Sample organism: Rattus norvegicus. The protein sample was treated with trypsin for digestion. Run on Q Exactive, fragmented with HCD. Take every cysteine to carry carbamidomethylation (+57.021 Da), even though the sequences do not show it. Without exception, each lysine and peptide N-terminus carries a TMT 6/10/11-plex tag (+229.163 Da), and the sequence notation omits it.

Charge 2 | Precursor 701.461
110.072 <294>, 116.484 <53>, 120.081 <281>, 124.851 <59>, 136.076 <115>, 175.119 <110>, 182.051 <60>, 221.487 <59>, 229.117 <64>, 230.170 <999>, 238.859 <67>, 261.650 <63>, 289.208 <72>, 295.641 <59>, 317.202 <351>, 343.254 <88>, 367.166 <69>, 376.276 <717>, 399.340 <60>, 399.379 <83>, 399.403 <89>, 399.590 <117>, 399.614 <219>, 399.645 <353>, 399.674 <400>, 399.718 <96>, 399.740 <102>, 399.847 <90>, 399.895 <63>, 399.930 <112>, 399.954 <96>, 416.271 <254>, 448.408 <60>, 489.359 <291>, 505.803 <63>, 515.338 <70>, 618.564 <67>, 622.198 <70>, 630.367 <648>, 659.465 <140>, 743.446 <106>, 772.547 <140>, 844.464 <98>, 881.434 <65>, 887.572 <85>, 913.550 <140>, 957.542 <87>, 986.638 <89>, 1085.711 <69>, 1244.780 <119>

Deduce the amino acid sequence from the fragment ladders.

For precursor m/z 701.461 and charge 2+: neutral mass 1400.907 Da.

Stepping through the y ions from the C-terminus, beginning from water plus a proton (19.018):
y1 376.276: +357.258 = K(+229.16)
y2 489.359: +113.083 = L/I
y4 659.465: +170.106 = a gap that could be A + V, or G + L/I
y5 772.547: +113.082 = L/I
y6 887.572: +115.025 = D
y7 986.638: +99.066 = V
y8 1085.711: +99.073 = V
Between the last y ion and the whole peptide (MH+): 316.20 = S with the terminal +229.16

b series, N-terminal end first, starting from the mass of a proton (1.007):
b1 317.202: +316.195 = S with the terminal +229.16
b2 416.271: +99.069 = V
b3 515.338: +99.067 = V
b4 630.367: +115.029 = D
b5 743.446: +113.079 = L/I
b7 913.550: +170.104 = a gap that could be A + V, or G + L/I
From the final b ion to the full peptide (MH+, water subtracted): 470.35 = a gap that could be K(+229.16) + L/I

Together the steps give SVVDL{170.104}LK, with each open stretch written as its mass. Leu and Ile weigh the same, so both are written L.

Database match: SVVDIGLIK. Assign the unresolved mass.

The gap of 170.104 is GL, calculated 170.106.
The whole peptide comes to 1400.901 Da, against 1400.907 measured.

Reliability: 0.99
Peak labels:
cleaved tag 230.170
a1 289.208
b1 317.202
y1 376.276
b2 416.271
y2 489.359
b3 515.338
b4 630.367
y4 659.465
b5 743.446
y5 772.547
y6 887.572
b7 913.550
y7 986.638
y8 1085.711